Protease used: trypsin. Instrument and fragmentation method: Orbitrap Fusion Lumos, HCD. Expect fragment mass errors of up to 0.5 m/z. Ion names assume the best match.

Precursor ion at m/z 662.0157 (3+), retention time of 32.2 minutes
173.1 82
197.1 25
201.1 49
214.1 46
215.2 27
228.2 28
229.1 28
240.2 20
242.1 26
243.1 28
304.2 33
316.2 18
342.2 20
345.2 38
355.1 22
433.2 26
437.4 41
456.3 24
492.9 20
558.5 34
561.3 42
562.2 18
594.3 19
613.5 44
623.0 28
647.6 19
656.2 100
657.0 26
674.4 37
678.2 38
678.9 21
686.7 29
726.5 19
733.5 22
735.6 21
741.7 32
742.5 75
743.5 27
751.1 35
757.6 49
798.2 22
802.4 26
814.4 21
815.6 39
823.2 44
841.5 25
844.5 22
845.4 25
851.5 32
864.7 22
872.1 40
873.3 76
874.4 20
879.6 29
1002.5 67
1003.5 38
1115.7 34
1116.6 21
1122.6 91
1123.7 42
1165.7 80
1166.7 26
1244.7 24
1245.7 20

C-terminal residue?
Arginine, i.e. R.

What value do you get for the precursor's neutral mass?
The value is 1983.025 Da, the product of (m/z − 1.00728) and 3.

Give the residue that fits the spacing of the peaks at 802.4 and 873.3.
The residue mass of alanine (A) is 71.0, which matches the gap of 70.9.

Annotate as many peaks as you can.
a2: 214.1
b2: 242.1
y2: 304.2
b3: 355.1
y3: 433.2
y7++: 437.4
a4: 456.3
y8-H2O++: 492.9
y9++: 558.5
y4: 561.3
y4 isotope: 562.2
b5-H2O: 594.3
y10++: 623.0
y5: 674.4
y12++: 751.1
y6: 802.4
y13++: 815.6
y14++: 872.1
y7: 873.3
y7 isotope: 874.4
y8: 1002.5
y8 isotope: 1003.5
y9: 1115.7
y9 isotope: 1116.6
y10: 1244.7
y10 isotope: 1245.7

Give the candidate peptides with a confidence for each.
#1 QLLEQQEIEAQIKEER, secure

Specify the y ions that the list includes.
y2, y3, y4, y5, y6, y7, y8, y9, y10, y12, y13 and y14.

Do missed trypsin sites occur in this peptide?
1, on the C-terminal side of K13.